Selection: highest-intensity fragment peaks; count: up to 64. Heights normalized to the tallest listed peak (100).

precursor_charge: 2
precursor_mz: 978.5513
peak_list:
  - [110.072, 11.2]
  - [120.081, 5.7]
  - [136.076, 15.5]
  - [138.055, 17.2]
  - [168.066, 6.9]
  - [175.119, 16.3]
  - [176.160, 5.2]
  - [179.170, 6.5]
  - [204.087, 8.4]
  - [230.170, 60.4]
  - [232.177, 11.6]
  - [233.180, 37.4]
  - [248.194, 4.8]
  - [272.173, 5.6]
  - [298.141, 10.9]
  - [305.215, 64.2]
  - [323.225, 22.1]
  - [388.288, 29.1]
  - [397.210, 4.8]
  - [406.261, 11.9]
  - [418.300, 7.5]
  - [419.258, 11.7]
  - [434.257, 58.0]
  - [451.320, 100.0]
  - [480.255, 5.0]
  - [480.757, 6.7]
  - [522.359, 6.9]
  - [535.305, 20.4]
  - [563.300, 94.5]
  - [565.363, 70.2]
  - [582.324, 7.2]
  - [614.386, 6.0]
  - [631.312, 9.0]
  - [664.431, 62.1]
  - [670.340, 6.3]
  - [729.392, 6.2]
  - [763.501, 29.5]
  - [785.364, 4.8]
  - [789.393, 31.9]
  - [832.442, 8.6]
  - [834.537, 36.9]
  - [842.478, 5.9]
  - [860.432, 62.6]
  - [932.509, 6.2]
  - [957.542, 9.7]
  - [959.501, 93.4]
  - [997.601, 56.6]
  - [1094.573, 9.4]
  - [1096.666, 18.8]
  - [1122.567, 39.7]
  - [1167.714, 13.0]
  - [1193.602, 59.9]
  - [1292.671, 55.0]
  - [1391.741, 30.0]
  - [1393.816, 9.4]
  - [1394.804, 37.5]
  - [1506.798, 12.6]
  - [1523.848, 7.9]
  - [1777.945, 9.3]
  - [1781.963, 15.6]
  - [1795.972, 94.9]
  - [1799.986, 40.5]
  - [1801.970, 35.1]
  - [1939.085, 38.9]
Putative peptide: [+304.2071]-EEPEAVYAVVNK[+304.2071], 99%
Monoisotopic mass: 1955.0861 Da | Error: +1.0 ppm | Share of listed intensity explained: 62% | Bond coverage: 10 of 11 | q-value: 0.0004 | Protein: Intersectin-2 isoform X2 (ITSN2, A0A9F2R1Q4) | Protein's organism: Python bivittatus | Observed mass: 1955.088 Da
Matched peaks:
mz,ion
451.320,y1
565.363,y2
664.431,y3
763.501,y4
834.537,y5
997.601,y6
1096.666,y7
1167.714,y8
434.257,b1
563.300,b2
789.393,b4
860.432,b5
959.501,b6
1122.567,b7
1193.602,b8
1292.671,b9
1391.741,b10
406.261,a1
535.305,a2
832.442,a5
1094.573,a7
298.141,int(PEA)
397.210,int(PEAV)
631.312,int(PEAVYA)
136.076,Imm-Y
305.215,intact tag

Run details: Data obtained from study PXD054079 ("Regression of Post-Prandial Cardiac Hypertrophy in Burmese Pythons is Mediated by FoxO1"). The origin of the sample is Python bivittatus. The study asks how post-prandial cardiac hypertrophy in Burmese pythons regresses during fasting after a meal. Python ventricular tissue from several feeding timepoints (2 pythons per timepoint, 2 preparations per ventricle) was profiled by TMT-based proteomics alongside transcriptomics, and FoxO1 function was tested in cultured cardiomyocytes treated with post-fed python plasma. Sample details: material: heart ventricle tissue; mixed: pooled feeding timepoints (TMT multiplex). The proteins had been digested by trypsin. Which instrument? Q Exactive HF-X. Processing: isotope clusters collapsed and converted to charge 1; other peaks left as measured.